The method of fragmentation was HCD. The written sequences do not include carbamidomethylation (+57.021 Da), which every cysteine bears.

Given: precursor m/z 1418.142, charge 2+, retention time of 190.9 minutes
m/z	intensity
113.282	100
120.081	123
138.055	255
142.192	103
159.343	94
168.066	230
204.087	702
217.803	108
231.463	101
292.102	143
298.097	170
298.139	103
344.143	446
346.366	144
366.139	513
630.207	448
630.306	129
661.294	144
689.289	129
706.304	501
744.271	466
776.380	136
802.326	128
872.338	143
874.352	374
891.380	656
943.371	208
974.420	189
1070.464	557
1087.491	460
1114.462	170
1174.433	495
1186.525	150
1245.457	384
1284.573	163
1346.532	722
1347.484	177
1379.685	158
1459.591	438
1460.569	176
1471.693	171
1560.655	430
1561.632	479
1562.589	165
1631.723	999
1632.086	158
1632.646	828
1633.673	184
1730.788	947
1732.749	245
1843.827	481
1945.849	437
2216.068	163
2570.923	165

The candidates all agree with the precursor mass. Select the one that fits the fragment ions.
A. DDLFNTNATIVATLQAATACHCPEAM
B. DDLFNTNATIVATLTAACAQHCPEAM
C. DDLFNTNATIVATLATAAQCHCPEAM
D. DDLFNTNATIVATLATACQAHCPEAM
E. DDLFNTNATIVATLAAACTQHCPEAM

Which one? B, DDLFNTNATIVATLTAACAQHCPEAM. b and y ions matched in the spectrum: 10 for A, 14 for B, 11 for C, 12 for D and 11 for E.

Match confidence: 0.99
Fragment assignments: 120.081 imm(F), 298.097 internal HC, 298.139 internal PEA, 344.143 b3, 689.289 b6-NH3, 706.304 b6, 744.271 y6, 802.326 b7-H2O, 872.338 y7, 874.352 b8-NH3, 891.380 b8, 943.371 y8, 974.420 b9-H2O, 1087.491 b10-H2O, 1174.433 y10, 1186.525 b22-NH3^2+, 1245.457 y11, 1346.532 y12, 1459.591 y13, 1560.655 y14, 1631.723 y15, 1730.788 y16, 1843.827 y17